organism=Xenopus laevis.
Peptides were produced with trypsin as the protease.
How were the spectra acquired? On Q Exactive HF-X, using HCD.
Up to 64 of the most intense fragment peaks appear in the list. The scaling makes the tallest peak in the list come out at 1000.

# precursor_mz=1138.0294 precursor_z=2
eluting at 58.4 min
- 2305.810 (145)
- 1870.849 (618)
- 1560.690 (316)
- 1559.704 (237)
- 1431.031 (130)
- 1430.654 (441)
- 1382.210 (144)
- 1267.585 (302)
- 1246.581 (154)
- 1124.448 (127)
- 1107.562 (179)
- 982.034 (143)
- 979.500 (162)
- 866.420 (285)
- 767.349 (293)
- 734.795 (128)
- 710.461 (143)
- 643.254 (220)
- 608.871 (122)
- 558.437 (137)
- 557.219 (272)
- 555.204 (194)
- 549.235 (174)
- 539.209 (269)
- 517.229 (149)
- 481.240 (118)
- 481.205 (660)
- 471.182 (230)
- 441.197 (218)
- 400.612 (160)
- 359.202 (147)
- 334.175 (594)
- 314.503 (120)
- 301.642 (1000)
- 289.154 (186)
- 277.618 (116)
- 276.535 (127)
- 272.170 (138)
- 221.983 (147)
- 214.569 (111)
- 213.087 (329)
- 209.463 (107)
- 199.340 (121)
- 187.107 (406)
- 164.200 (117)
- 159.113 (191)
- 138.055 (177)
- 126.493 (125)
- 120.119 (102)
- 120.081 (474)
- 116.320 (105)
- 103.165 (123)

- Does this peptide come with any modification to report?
  Yes, it carries carbamidomethylation on C10 and carbamidomethylation on C14.

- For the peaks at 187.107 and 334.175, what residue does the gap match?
  Here the gap is 147.068, a match for phenylalanine (F) with its residue mass of 147.068.

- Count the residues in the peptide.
  It contains 19 residues.

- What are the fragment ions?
  y2 272.170; y3 359.202; y6 767.349; y7 866.420; y8 979.500; y9 1107.562; y10 1267.585; y11 1430.654; y12 1559.704; y15 1870.849; b2 187.107; b3 334.175; a2 159.113; internal PDVE 441.197; imm(F) 120.081

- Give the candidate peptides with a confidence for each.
  SVFAPDVEYC[Carbamidomethyl]QLVC[Carbamidomethyl]TFSPR
Conf.: 0.99

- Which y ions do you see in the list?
  y2, y3, y6, y7, y8, y9, y10, y11, y12 and y15.

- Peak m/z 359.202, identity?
  Peak m/z 359.202 -> y3: the last 3 residues (SPR), charge 1+.